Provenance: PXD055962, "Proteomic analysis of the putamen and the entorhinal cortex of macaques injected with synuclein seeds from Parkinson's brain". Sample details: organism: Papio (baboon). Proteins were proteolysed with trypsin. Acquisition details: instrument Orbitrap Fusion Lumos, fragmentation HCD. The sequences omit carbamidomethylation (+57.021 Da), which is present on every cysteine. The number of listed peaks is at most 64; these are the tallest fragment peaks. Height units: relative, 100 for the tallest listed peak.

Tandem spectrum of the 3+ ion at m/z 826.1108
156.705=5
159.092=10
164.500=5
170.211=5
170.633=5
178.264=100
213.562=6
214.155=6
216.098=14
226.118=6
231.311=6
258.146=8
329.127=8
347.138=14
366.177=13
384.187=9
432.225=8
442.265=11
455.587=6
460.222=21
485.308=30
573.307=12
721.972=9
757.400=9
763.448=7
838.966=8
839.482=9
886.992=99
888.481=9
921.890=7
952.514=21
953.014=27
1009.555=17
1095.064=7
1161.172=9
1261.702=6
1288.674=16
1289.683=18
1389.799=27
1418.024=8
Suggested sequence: MSQLLMPGGTAPSPLRPWAPQIK
Reliability: 0.90
PTMs: none; Molecular formula: C112H182N30O29S2; Monoisotopic mass: 2475.3130 Da; Error: -1.0 ppm; Bond coverage: 7 of 22; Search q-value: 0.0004; Source protein: Synapsin III (SYN3, A9CB45); Residues: 393-415; Residues the ladder does not order: M1-Q3, P7-A11, P12-R16, P17-A19, P20-K23
What each peak is: 159.092 (imm W) | 216.098 (internal SQ) | 226.118 (internal PQ) | 329.127 (b3-18) | 347.138 (b3) | 384.187 (internal PGGTA) | 432.225 (a4) | 442.265 (internal SQLL) | 460.222 (b4) | 485.308 (y4) | 573.307 (b5) | 839.482 (y7) | 886.992 (y17^2) | 952.514 (y18^2) | 953.014 (y18^2 M+1) | 1389.799 (y12)